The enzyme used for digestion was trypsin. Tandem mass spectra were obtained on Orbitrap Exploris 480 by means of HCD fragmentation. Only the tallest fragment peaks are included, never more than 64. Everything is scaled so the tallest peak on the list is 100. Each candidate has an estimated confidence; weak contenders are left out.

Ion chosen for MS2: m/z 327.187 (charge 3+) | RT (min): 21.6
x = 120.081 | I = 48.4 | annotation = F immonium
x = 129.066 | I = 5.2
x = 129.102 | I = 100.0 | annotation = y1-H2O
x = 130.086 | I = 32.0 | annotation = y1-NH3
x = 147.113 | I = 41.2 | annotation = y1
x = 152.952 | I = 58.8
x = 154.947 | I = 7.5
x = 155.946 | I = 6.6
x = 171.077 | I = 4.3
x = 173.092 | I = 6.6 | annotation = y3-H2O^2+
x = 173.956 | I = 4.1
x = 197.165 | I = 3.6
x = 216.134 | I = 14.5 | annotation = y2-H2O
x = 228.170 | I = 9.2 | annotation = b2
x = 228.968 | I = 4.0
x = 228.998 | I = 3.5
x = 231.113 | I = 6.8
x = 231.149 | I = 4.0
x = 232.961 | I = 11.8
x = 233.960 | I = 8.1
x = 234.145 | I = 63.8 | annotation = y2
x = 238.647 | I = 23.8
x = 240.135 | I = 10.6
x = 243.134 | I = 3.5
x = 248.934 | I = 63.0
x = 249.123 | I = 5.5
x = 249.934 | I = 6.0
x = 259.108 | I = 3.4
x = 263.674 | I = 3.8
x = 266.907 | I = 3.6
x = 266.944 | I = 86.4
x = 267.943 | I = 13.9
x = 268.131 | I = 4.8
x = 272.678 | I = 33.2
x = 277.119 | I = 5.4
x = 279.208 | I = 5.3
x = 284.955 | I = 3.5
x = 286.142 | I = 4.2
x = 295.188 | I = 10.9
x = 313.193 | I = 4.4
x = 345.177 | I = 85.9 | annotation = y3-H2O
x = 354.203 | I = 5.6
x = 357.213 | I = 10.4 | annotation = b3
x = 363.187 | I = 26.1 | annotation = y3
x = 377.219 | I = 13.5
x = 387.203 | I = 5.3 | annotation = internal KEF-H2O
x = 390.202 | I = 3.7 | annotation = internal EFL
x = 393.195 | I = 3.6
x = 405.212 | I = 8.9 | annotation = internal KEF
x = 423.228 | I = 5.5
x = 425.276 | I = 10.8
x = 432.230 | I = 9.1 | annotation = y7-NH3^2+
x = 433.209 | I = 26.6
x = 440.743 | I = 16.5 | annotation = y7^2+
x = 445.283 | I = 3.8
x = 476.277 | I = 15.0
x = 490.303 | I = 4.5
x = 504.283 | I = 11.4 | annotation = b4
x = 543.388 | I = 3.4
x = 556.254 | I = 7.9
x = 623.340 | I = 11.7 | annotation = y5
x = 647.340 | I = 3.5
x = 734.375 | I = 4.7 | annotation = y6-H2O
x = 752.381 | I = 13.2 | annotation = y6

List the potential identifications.
VKEFLESK (99%)

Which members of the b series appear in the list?
b2, b3 and b4.